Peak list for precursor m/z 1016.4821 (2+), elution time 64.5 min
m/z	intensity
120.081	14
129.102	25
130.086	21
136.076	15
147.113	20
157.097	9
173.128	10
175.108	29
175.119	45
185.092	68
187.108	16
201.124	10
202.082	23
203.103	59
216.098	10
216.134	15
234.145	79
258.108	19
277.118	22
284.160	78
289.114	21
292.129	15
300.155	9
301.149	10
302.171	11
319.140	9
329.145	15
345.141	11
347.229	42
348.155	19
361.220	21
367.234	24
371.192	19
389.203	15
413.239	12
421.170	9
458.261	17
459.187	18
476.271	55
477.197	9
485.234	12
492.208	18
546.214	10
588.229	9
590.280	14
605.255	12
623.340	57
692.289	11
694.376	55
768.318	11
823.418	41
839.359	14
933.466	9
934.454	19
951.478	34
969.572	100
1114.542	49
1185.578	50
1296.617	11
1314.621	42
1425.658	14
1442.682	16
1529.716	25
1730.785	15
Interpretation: TTVSNSQQ(+0.98)AYQEAFEISK
Confidence in the match: near certain, 99%
Elemental formula: C87H134N22O34; Mass error: +3.1 ppm; Order not shown by the fragments: none
Explained peaks: y1 (147.113); y2 (234.145); y3 (347.229); y4 (476.271); y5 (623.340); y6 (694.376); y7 (823.418); y8 (951.478); y9 (1114.542); y10 (1185.578); y11 (1314.621); y12 (1442.682); y13 (1529.716); y15 (1730.785); b2 (203.103); b3 (302.171); b4 (389.203); b6 (590.280); y1-H2O (129.102); y1-NH3 (130.086); y2-H2O (216.134); y4-H2O (458.261); y8-H2O (933.466); y8-NH3 (934.454); y11-H2O (1296.617); y12-NH3 (1425.658); b2-H2O (185.092); b3-H2O (284.160); b4-H2O (371.192); b5-H2O (485.234); a2 (175.108); internal-TV-CO (173.128); internal-VS (187.108); internal-TV (201.124); internal-SN (202.082); internal-SQ (216.098); internal-QQ(+0.98) (258.108); internal-FE (277.118); internal-SNS (289.114); internal-YQ (292.129); internal-VSN (301.149); internal-QQ(+0.98)A (329.145); internal-SQQ(+0.98) (345.141); internal-EAF (348.155); internal-YQE (421.170); internal-NSQQ(+0.98) (459.187); internal-EAFE (477.197); internal-QQ(+0.98)AY (492.208); imm(F) (120.081); imm(Y) (136.076)

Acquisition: Sample species: Homo sapiens. Experimental condition: clinical group: histologically normal; time: fetal; material: brain; extract: basic reversed-phase peptide fractionation; method: basic reversed-phase fractionation, LTQ Orbitrap Elite; fraction: 18. Fragmentation technique: HCD.